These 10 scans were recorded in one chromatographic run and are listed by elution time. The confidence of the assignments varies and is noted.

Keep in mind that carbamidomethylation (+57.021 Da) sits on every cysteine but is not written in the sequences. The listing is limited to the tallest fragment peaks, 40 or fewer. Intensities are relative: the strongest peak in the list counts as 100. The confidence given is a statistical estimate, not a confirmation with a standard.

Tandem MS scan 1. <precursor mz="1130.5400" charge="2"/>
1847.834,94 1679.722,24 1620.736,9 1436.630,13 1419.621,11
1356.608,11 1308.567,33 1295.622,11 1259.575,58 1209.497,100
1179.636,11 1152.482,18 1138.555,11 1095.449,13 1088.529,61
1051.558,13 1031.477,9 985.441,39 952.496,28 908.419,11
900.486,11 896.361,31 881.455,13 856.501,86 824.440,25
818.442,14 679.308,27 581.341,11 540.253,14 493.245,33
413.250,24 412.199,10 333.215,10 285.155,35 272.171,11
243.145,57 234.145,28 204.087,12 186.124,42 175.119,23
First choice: AVGGKPAGWQVGGAQGCGECVSK
Est. probability: 99%
Alternative assignments: none found
Fragment assignments:
ion	m/z
y12	1209.497
y18	1847.834
internal GGK	243.145
internal GK	186.124
b4	285.155
y4	493.245
y13	1308.567
y8	896.361
y2	234.145
b10	952.496
y6	679.308
b9	824.440
b5	413.250
y16	1679.722
y11	1152.482
internal PAGWQ	540.253
y10	1095.449
y14	1436.630
b11	1051.558
b7	581.341
internal PAGW	412.199
y3	333.215

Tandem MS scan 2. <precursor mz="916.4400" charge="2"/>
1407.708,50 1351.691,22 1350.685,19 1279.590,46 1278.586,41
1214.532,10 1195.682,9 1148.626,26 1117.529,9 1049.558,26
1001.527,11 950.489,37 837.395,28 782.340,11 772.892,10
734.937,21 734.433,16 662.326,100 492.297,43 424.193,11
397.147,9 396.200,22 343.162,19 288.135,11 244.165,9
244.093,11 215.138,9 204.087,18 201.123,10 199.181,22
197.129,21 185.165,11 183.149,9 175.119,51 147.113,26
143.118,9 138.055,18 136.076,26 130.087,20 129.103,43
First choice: ASQHGSDVVIETDFGLR picked at isotope +1
Est. probability: 90%
Alternative assignments: none found
Fragment assignments:
ion	m/z
y1	175.119
y13	1407.708
y4	492.297
y8	950.489
y10	1148.626
y9	1049.558
a4	396.200
y12 isotope	1351.691
y12	1350.685
b4	424.193
b8	782.340
y14++	772.892
internal HGSD	397.147

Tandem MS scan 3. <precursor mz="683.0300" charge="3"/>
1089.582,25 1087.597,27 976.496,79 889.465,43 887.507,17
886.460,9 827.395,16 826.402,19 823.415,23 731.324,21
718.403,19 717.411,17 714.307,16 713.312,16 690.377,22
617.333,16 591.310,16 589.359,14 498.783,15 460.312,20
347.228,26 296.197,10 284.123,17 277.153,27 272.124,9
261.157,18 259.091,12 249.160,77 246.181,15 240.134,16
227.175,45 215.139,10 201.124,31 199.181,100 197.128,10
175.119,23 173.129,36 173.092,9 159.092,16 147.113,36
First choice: LISLTDENALSGNEELTVK picked at isotope +1
Est. probability: 90%
Alternative assignments: none found
Fragment assignments:
ion	m/z
a2	199.181
y9	976.496
b2	227.175
y8	889.465
internal IS-CO	173.129
y1	147.113
internal IS	201.124
y3	347.228
y10	1089.582
y4	460.312
y6	718.403
y2	246.181
y5	589.359
internal EE	259.091
internal LT	215.139
internal LT-H2O	197.128
b3-H2O	296.197
b8	886.460

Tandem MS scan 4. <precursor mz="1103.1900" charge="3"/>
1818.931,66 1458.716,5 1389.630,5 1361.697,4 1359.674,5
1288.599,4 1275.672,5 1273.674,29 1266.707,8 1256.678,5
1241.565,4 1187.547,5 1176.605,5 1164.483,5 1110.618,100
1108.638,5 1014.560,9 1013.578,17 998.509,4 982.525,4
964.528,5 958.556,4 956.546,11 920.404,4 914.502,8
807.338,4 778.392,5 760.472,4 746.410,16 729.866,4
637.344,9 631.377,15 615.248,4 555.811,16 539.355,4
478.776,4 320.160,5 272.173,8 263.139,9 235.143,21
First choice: YVGFDSWDKYQMGDQNVYPGPIDNSGLLK picked at isotope +1
Est. probability: 90%
Alternative assignments: none found
Fragment assignments:
ion	m/z
y11	1110.618
y12	1273.674
a2	235.143
y10	1013.578
y11++	555.811
y7	746.410
y6	631.377
y9	956.546
b2	263.139
y12++	637.344
b11	1389.630
b3	320.160
y9++	478.776

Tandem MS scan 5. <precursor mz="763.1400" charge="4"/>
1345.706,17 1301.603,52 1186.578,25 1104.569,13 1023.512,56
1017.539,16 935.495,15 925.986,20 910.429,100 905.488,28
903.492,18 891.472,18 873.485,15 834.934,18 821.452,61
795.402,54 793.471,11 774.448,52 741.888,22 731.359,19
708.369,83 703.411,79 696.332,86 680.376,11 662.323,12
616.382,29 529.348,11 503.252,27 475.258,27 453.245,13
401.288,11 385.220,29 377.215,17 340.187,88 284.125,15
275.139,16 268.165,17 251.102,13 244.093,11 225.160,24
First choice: RVEPPELPADLQHWISYNEASSQLLR picked at isotope +1
Est. probability: 80%
Alternative assignments: RVEPPELPADLQHWISYN[Deamidated]EASSQLLR (10%)
Fragment assignments (top candidate):
ion	m/z
internal PEL	340.187
b6	708.369
y6	703.411
b7	821.452
y7	774.448
y5	616.382
b3	385.220
b13++	741.888
b16-H2O++	925.986
y8	903.492
b14++	834.934
b15++	891.472
b12	1345.706
y9	1017.539
internal PAD	284.125
b10	1104.569
internal PADLQH	662.323
y4	529.348
a6	680.376
y3	401.288

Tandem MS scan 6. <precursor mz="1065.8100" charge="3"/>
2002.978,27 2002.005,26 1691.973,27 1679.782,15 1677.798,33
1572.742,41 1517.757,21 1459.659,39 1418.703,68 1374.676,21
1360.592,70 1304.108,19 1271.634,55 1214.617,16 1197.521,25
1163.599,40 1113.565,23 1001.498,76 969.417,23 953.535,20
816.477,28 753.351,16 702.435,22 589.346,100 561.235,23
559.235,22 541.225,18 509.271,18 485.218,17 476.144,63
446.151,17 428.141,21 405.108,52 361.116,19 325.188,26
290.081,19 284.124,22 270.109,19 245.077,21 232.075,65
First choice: ACEDIDECSLPNICVFGTCHNLPGLFR picked at isotope +1
Est. probability: 85%
Alternative assignments: none found
Fragment assignments:
ion	m/z
y5	589.346
y17++	1001.498
y12	1418.703
b2	232.075
b4	476.144
y11	1271.634
internal CED	405.108
y14	1677.798
y7	816.477
y17	2002.005
internal LPN	325.188
y9	1113.565
y6	702.435
y13	1517.757
internal ED	245.077
y8	953.535
b3	361.116
internal CE	290.081
internal PNIC	485.218
y10	1214.617

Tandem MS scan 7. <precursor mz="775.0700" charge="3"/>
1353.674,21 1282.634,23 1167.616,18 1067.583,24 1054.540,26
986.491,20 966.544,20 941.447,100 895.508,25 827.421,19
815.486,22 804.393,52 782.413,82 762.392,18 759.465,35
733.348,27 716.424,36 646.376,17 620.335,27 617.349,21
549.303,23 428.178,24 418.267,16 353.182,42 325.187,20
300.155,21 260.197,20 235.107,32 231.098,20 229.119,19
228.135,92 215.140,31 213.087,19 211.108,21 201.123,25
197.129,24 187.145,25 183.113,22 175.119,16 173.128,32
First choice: LNLTEVEGLADLIHAETEAQR picked at isotope +1
Est. probability: 90%
Alternative assignments: none found
Fragment assignments:
ion	m/z
y8	941.447
b2	228.135
y7	804.393
y6	733.348
y9	1054.540
y11	1282.634
internal EGL	300.155
b2-NH3	211.108
y12	1353.674
y10	1167.616
y14++	762.392
y1	175.119

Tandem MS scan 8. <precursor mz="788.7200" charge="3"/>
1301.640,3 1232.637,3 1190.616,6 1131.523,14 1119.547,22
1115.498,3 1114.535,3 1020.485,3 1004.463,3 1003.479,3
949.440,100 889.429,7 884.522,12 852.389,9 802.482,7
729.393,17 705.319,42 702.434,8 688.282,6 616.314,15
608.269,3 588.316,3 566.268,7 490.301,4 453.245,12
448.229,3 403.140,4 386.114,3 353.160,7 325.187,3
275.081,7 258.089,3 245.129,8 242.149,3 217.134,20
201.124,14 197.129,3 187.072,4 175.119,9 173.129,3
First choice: PGLGQYLCNQLGLPFPCLCR picked at isotope +1
Est. probability: 90%
Alternative assignments: none found
Fragment assignments:
ion	m/z
y7	949.440
y5	705.319
y9	1119.547
internal PF-CO	217.134
b7	729.393
b6	616.314
b10	1131.523
b5	453.245
y1	175.119
y6	852.389
internal PF	245.129
b8	889.429
y5++	353.160
internal CN	275.081
y5-NH3	688.282
internal CNQ	403.140
internal QL	242.149
b12	1301.640
b9	1003.479
internal PC	258.089
y4	608.269
b4	325.187
y10	1232.637
a6	588.316
y3	448.229

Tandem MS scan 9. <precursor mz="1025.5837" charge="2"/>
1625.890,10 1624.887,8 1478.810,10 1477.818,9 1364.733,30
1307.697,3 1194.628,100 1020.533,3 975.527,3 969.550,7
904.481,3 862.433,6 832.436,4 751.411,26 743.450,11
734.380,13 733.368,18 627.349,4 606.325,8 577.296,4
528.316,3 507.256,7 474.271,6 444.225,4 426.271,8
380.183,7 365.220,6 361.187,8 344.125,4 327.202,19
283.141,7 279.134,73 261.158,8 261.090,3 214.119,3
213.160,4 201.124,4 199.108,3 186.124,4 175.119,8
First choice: LVNVFLGIPFAQPPLGPDR
Est. probability: 99%
Alternative assignments: none found
Fragment assignments:
ion	m/z
y11	1194.628
y13	1364.733
y7	751.411
b3	327.202
y7-NH3	734.380
b7	743.450
y15 isotope	1625.890
y14 isotope	1478.810
y14	1477.818
internal FL	261.158
b4	426.271
y1	175.119
internal NVF	361.187
y15	1624.887
internal NVFL	474.271
internal PPLG	365.220
internal PPLGPD	577.296
y4	444.225
b2	213.160
internal VN-CO	186.124
internal VN	214.119

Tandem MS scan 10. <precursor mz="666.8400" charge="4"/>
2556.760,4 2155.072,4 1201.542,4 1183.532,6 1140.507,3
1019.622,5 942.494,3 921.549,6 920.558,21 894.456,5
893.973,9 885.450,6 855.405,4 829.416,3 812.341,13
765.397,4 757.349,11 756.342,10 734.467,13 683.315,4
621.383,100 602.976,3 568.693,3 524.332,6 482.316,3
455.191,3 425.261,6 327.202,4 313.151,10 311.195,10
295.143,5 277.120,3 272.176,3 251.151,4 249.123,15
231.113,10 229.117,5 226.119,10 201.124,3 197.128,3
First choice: EFIDWMHLEPQSMVWLPVLHR picked at isotope +1
Est. probability: 90%
Alternative assignments: none found
Fragment assignments:
ion	m/z
y5	621.383
y7	920.558
a2	249.123
y6	734.467
b12++	757.349
y5++	311.195
internal PQS	313.151
internal PQ	226.119
y3	425.261
b9-H2O	1183.532
y4	524.332
y8	1019.622
internal PQS-H2O	295.143
b9	1201.542
internal HL	251.151
internal PV	197.128
b2	277.120
internal WMH	455.191

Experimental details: Taxonomy: Homo sapiens. Sample details: material: colon mucosa biopsy (sigmoid); clinical group: ulcerative colitis (non-inflamed tissue); method: nanoLC C18, Q Exactive Plus, positive DDA, label-free. The proteins underwent trypsin digestion. Fragmentation | HCD.